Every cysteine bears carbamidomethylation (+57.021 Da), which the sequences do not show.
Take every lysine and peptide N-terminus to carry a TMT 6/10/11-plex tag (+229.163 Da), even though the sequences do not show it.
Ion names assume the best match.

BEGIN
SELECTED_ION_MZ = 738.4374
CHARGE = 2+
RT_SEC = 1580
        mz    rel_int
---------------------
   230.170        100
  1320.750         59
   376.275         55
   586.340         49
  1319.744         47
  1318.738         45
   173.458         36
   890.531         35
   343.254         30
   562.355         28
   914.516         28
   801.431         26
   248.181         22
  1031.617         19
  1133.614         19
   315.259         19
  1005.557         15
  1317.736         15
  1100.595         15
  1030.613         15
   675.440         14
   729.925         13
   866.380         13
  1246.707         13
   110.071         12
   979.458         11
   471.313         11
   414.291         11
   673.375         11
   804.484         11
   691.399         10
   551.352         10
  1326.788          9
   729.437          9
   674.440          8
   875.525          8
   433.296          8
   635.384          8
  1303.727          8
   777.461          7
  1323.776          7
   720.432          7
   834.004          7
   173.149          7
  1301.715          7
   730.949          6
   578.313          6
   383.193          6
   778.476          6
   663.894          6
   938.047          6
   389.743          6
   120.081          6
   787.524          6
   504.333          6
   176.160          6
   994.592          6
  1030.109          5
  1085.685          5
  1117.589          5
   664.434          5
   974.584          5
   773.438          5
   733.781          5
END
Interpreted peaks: y1 +K at 376.275 | y2 +W at 562.355 | y3 +L at 675.440 | y5 +SQ at 890.531 | y6 +D at 1005.557 | y7 +Q at 1133.614 | b1 +L at 343.254 | b2 +Q at 471.313 | b3 +D at 586.340 | b4 +S at 673.375 | b5 +Q at 801.431 | b6 +L at 914.516 | b7 +W at 1100.595 | a1 at 315.259 | a5 at 773.438 | p-H2O²⁺ at 729.437 | p-NH3²⁺ at 729.925 | whole tag at 230.170
Leading candidate: LQDSQLWK (confidence 99%)
Mods: only the fixed ones | Theoretical neutral mass: 1474.8550 Da | Explained intensity: 47% | Observed mass: 1474.860 Da

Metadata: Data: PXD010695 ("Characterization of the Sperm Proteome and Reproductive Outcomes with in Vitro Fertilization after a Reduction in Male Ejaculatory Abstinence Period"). The sample under study is from Homo sapiens. Experimental condition: material: sperm from semen; clinical group: normal. The protein sample was treated with trypsin for digestion. MS2 spectra: HCD, acquired on Orbitrap Fusion.